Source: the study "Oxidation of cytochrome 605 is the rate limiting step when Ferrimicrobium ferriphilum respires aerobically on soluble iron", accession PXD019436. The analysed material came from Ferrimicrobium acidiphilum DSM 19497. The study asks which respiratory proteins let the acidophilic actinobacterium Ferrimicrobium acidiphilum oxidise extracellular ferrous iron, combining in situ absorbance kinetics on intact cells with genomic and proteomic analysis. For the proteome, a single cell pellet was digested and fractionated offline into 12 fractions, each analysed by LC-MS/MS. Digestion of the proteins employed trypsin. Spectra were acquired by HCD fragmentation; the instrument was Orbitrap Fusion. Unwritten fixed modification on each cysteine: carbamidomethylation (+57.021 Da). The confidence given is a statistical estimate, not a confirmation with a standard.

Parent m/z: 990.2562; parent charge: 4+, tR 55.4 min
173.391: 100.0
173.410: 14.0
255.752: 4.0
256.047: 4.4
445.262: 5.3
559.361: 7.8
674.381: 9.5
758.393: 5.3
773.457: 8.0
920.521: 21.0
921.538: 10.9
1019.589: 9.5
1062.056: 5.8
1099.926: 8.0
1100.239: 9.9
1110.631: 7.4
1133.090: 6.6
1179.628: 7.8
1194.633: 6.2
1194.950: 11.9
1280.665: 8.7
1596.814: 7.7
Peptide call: NVLCALSGGVDSTVAAVLTHEAVGDQLTCVFVDTGLLR
Certainty: 60%
Annotation: 559.361 y5 | 674.381 y6 | 773.457 y7 | 920.521 y8 | 1019.589 y9 | 1179.628 y10 | 1280.665 y11 | 758.393 b7 | 1133.090 b23^2 | 1596.814 b17-18